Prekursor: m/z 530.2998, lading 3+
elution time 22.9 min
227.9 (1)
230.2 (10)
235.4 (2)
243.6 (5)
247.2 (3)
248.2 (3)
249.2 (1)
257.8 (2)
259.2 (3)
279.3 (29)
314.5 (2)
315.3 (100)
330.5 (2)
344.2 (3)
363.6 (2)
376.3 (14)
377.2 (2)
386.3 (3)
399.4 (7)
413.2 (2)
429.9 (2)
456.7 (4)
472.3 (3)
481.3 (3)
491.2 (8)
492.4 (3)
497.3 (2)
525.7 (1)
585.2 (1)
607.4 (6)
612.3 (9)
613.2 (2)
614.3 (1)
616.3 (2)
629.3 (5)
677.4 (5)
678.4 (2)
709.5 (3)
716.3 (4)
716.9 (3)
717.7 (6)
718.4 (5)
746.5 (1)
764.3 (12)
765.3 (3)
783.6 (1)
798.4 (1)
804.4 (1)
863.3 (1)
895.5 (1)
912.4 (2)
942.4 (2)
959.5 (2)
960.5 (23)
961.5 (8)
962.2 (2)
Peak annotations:
376.3,y1
491.2,y2
677.4,y3
764.3,y4
960.5,y6
386.3,b1
257.8,b2 2+
629.3,b3
315.3,b3 2+
413.2,b5 2+
456.7,b6 2+
607.4,b8 2+
497.3,b2-NH3
612.3,b3-NH3
377.2,y1 13C
492.4,y2 13C
613.2,b3-NH3 13C
678.4,y3 13C
765.3,y4 13C
961.5,y6 13C
Best hit: [TMT6plex]-RQDPVSWDK[TMT6plex], 0.99
Error: +0.1 ppm | Matched intensity: 64% | Bond coverage: 7 of 8 | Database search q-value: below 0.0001 | Protein match: Sucrase-isomaltase, intestinal (Mgam, A0A571BF69) | Protein's organism: Mus musculus

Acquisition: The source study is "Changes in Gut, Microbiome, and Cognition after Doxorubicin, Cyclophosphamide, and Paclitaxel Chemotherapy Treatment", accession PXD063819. The sample was obtained from Mus musculus. Digest: trypsin. The peptides were measured on Orbitrap Eclipse. MS2 resolution: low (0.5 m/z tolerance).